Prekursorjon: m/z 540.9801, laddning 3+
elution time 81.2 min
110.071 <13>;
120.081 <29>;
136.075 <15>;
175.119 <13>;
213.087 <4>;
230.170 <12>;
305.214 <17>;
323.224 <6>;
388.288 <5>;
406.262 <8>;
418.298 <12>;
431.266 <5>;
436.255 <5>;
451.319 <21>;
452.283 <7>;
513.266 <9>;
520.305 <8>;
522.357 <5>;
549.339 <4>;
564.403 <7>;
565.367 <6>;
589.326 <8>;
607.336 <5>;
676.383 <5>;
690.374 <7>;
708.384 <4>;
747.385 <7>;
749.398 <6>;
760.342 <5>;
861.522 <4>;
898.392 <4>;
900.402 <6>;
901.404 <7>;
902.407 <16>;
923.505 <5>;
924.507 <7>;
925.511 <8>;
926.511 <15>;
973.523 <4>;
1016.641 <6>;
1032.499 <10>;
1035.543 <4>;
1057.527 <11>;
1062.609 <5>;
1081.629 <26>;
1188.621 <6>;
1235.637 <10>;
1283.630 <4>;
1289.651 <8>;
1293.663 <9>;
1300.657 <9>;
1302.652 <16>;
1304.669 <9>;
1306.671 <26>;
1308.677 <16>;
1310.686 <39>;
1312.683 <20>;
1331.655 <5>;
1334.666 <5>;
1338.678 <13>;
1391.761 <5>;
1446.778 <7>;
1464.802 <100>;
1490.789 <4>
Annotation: 451.32 is y(1); 564.40 is y(2); 973.52 is y(7); 436.26 is b(1); 549.34 is b(2); 1057.53 is b(8); 305.21 is intact tag
ID: (tmtpro)-MLVSGAGDIK(tmtpro), carrying a sodium ion in place of a proton (+21.982 Da) at an undetermined site [40%]

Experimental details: The sample was sourced from Mus musculus. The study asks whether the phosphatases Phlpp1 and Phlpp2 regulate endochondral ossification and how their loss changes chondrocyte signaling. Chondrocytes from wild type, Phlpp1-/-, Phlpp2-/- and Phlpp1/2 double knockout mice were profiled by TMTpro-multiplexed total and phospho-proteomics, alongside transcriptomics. The sample: material: chondrocytes; extract: total protein (unenriched); fraction: 01. Enzymatic digestion was performed using trypsin. Instrument: Orbitrap Fusion Lumos.